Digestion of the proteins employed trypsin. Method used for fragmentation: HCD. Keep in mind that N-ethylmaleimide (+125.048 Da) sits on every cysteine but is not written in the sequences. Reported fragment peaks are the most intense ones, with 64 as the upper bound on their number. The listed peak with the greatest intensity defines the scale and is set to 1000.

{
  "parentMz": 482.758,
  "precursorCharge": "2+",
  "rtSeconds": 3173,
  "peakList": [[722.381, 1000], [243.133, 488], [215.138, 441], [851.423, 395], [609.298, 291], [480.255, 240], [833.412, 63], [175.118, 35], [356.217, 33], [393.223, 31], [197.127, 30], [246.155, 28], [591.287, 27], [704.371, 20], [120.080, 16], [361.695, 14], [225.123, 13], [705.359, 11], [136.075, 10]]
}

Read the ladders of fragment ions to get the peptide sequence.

Precursor m/z = 482.758, charge = 2+, neutral mass = 963.501 Da.

From a start of water plus a proton (19.018), the y ions read from the C-terminal end:
y1 175.118: +156.100 = R
y2 246.155: +71.037 = A
y3 393.223: +147.068 = F
y4 480.255: +87.032 = S
y5 609.298: +129.043 = E
y6 722.381: +113.083 = L/I
y7 851.423: +129.042 = E
Difference between MH+ and the last y ion: 113.09 = L/I

b series from the N-terminal end, starting value H+ (1.007):
b2 243.133: +242.126 = tentatively E + L/I, or K + N, order unknown
b3 356.217: +113.084 = L/I

The matching sequence is IELESFAR, which has a calculated mass of 963.503 Da. The steps do not tell L from I, so the letters chosen there are not shown by the ladders.

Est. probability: 99%
Assigned peaks: y6 = 722.381; b2 = 243.133; a2 = 215.138; y7 = 851.423; y5 = 609.298; y4 = 480.255; y7-18 = 833.412; y1 = 175.118; b3 = 356.217; y3 = 393.223; y2 = 246.155; y5-18 = 591.287; y6-18 = 704.371; Imm-F = 120.080; y6^2+ = 361.695; b2-18 = 225.123; y6-17 = 705.359